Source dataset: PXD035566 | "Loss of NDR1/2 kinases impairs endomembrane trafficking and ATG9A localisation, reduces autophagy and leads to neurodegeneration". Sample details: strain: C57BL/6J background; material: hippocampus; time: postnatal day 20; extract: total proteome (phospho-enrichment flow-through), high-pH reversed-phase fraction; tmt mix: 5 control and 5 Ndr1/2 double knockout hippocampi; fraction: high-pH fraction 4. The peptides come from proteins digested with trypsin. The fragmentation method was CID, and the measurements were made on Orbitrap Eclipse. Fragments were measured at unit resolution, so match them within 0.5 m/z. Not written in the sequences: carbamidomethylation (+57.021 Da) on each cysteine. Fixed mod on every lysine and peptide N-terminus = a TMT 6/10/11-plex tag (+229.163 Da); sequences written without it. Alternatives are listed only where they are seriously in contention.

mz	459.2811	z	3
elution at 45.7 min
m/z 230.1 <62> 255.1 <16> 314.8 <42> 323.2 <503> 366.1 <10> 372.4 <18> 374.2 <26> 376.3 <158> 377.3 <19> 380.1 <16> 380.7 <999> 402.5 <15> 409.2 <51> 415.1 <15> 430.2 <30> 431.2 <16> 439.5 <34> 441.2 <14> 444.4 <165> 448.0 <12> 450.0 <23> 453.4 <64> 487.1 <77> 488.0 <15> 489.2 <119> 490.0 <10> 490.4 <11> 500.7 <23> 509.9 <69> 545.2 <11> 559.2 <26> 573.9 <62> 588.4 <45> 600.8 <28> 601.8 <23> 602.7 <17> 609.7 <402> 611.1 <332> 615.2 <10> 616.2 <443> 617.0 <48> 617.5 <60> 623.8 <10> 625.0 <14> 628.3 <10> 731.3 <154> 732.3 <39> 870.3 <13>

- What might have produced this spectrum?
  GSIEDRLK
Conf.: 0.98
Lower-ranked matches: none in contention

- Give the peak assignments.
  376.3,y1+
489.2,y2+
323.2,y3++
380.7,y4++
374.2,b2+
487.1,b3+
616.2,b4+
731.3,b5+
444.4,b6++
500.7,b7++
377.3,y1+ M+1
488.0,b3+ M+1
732.3,b5+ M+1

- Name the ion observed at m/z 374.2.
  Ion b2+ is the peak at m/z 374.2: the first 2 residues (GS), charge 1+.

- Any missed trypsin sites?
  Yes, 1; the enzyme did not cut after R6.